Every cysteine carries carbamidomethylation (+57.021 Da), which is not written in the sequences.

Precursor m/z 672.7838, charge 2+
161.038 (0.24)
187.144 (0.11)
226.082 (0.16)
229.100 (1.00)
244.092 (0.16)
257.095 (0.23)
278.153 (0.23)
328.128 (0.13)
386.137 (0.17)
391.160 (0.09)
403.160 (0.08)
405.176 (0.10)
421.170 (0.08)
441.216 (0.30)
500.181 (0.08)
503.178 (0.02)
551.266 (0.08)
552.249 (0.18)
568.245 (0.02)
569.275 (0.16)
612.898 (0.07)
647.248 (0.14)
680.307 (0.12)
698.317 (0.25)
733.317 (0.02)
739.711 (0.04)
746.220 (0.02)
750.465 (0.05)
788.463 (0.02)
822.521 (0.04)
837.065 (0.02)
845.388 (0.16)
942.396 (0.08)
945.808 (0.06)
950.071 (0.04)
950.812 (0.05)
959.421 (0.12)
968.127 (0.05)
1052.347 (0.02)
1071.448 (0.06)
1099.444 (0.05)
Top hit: unidentified
Precursor neutral mass: 1343.553 Da

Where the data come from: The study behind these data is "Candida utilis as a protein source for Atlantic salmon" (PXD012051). Organism of origin: Salmo salar. Digestion: trypsin. Instrument of acquisition: Q Exactive.